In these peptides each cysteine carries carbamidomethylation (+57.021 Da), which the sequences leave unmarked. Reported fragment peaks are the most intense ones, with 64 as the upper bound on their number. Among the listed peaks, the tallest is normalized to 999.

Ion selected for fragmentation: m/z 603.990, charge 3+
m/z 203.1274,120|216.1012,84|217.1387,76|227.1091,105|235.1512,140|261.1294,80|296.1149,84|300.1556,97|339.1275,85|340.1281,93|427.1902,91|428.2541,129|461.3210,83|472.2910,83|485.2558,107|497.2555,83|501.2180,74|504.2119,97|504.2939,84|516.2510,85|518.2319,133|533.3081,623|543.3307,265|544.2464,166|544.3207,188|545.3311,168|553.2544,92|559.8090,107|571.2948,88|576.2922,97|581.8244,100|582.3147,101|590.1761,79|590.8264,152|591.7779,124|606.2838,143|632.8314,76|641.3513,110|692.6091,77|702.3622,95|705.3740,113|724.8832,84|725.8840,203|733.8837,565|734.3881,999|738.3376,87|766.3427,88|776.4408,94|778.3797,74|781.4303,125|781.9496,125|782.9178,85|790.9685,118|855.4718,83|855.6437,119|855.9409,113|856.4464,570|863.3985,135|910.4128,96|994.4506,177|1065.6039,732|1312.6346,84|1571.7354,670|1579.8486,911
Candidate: VMLGETNPID[Dehydrated]SKPGTIR - very low, 25%; alternatively VMLGETNPIDS[Dehydrated]KPGTIR - very low, 10%
These differ only in where the modification sits.
Peak annotations, taking the likeliest candidate: y14++ isotope 734.3881, y15+ 1579.8486, y10+ 1065.6039, y10++ 533.3081, y14++ 733.8837, y5+ 543.3307, y15-H2O++ 781.4303, y13++ 705.3740, y16++ 855.9409, internal LGE 300.1556, b14-H2O++ 702.3622, y14-H2O++ 724.8832, y8+ 855.4718

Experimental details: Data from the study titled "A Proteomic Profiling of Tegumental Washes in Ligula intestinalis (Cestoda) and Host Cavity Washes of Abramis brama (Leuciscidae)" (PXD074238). The study characterises the host–parasite interface between Ligula intestinalis plerocercoids and their fish host, the common bream. Proteomes of tegumental washes from the parasite surface and of body cavity washes from infected and uninfected bream were compared, with each sample run in duplicate. Sample conditions: extract: PBS wash with protease inhibitors. Proteins were subjected to digestion with trypsin. Data acquired on timsTOF Pro.